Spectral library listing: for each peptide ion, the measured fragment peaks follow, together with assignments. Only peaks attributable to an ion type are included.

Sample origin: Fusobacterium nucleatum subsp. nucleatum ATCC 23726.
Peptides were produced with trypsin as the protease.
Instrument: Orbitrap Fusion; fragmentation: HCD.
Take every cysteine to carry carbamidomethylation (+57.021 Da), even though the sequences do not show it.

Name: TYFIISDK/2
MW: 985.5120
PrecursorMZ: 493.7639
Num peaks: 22
120.081 463 immonium F
129.102 212 y1-H2O
130.086 99 y1-NH3
136.076 238 immonium Y
147.113 217 y1
173.129 29 IS-CO internal
183.113 29 IS-H2O internal
199.181 258 II-CO internal
201.124 67 IS internal
227.176 111 II internal
233.165 218 FI-CO internal
237.124 999 a2
261.160 181 FI internal
262.140 135 y2
265.119 112 b2
283.144 43 YF-CO internal
311.140 34 YF internal
331.162 37 y3-H2O
349.173 370 y3
462.257 225 y4
575.341 106 y5
722.409 163 y6
Certainty: high, 99%

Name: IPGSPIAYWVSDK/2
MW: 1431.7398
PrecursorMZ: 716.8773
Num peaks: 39
127.087 113 PG-CO internal
129.102 339 y1-H2O
130.086 237 y1-NH3
136.076 415 immonium Y
147.113 421 y1
155.082 653 PG internal
159.092 217 immonium W
183.150 519 a2
211.144 328 b2
224.103 194 PGS-H2O internal
242.114 999 PGS internal
262.140 198 y2
268.166 115 b3
282.182 368 PIA internal
327.203 153 a4
349.173 720 y3
350.151 109 YW internal
355.199 195 b4
369.214 131 SPIA internal
421.188 178 AYW internal
445.246 219 PIAY internal
448.242 399 y4
452.252 152 b5
520.256 101 AYWV internal
523.289 136 PGSPIA internal
539.783 237 y9++
574.294 279 y10-H2O++
631.326 234 PIAYW internal
634.321 616 y5
660.340 179 y12++
730.394 175 PIAYWV internal
797.385 517 y6
868.422 845 y7
981.506 260 y8
1060.549 101 y9-H2O
1078.558 943 y9
1165.590 166 y10
1222.613 431 y11
1319.662 109 y12
Certainty: high, 99%

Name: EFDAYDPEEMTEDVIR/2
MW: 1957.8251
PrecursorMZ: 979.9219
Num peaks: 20
175.119 131 y1
235.108 41 AY internal
249.124 110 a2
259.108 203 b2-H2O
263.103 65 FD internal
279.098 48 YD internal
350.136 45 DAY internal
356.146 51 PEE internal
374.135 338 b3-H2O
387.272 140 y3
392.147 138 b3
445.173 80 b4-H2O
502.300 63 y4
732.391 75 y6
863.432 134 y7
992.474 114 y8
1121.518 66 y9
1218.571 999 y10
1333.597 160 y11
1496.662 79 y12
Certainty: high, 99%

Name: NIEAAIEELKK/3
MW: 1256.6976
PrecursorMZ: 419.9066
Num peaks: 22
129.102 999 y1-H2O
130.086 194 y1-NH3
147.113 329 y1
200.140 783 a2
211.108 105 b2-NH3
228.135 77 b2
257.198 90 y2-H2O
272.125 67 EAA internal
275.208 313 y2
314.172 54 IEA internal
314.687 39 y5-H2O++
357.177 46 b3
372.177 216 IEE internal
380.235 42 y6++
388.293 133 y3
443.215 58 AIEE internal
499.325 77 y4-H2O
517.336 165 y4
628.368 145 y5-H2O
646.379 353 y5
759.464 120 y6
830.502 78 y7
Certainty: high, 99%